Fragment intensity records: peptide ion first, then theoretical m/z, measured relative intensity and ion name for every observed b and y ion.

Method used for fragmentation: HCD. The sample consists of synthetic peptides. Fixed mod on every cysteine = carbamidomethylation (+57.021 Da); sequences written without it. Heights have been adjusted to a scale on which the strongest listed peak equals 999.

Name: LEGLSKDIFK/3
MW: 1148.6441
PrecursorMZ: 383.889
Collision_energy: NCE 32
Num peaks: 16
147.113 922 y1
204.136 70 y3++
243.134 287 b2
294.181 596 y2
300.155 167 b3
369.213 240 y6++
407.265 290 y3
425.755 135 y7++
454.266 684 y8++
518.787 288 y9++
522.292 442 y4
650.387 304 y5
737.419 999 y6
743.393 110 b7
850.503 100 y7
907.525 94 y8

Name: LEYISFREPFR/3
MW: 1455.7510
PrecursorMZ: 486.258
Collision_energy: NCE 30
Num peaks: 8
175.119 87 y1
243.134 139 b2
406.197 14 b3
419.240 81 y3
469.746 119 y7++
526.288 159 y8++
607.819 999 y9++
672.341 486 y10++

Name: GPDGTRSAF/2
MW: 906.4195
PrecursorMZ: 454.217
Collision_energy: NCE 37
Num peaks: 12
155.081 153 b2
166.086 130 y1
237.123 11 y2
270.108 46 b3
425.706 90 y8++
480.257 36 y4
581.304 71 y5
584.279 14 b6
638.326 647 y6
671.311 14 b7
742.348 19 b8
753.353 999 y7

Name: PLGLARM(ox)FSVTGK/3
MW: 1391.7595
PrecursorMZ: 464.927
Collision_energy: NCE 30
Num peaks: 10
147.113 250 y1
204.134 149 y2
211.144 370 b2
268.166 50 b3
305.182 123 y3
495.266 63 b9++
506.766 58 y9++
563.308 67 y10++
591.819 999 y11++
648.361 839 y12++

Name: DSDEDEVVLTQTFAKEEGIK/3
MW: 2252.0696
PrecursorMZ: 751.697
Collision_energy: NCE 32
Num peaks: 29
147.113 227 y1
203.066 527 b2
260.197 38 y2
317.218 142 y3
318.093 387 b3
446.261 154 y4
447.136 234 b4
461.256 27 y8++
562.163 101 b5
575.304 152 y5
575.809 104 y10++
626.333 611 y11++
682.875 795 y12++
691.205 120 b6
703.398 164 y6
732.409 999 y13++
774.436 263 y7
781.943 538 y14++
790.274 85 b7
846.464 375 y15++
903.978 610 y16++
921.504 279 y8
968.499 286 y17++
1022.552 424 y9
1026.013 359 y18++
1150.610 237 y10
1251.658 549 y11
1364.742 290 y12
1463.810 127 y13

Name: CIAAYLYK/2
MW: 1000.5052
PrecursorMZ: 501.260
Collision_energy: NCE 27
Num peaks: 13
147.113 48 y1
274.122 196 b2
310.176 115 y2
345.159 62 b3
364.703 6 y6++
416.196 19 b4
423.260 52 y3
579.260 14 b5
586.324 86 y4
657.361 152 y5
692.344 15 b6
728.398 999 y6
841.482 63 y7

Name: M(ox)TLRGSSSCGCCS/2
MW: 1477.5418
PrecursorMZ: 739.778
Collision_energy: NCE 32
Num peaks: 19
249.090 78 b2
266.081 999 y2
418.700 24 b8++
426.111 190 y3
483.133 76 y4
498.716 34 b9++
518.276 85 b4
527.226 79 b10++
607.242 96 b11++
643.163 40 y5
662.329 142 b6
730.195 22 y6
749.361 180 b7
836.393 254 b8
996.424 309 b9
1053.445 375 b10
1117.382 85 y10
1213.476 383 b11
1230.466 26 y11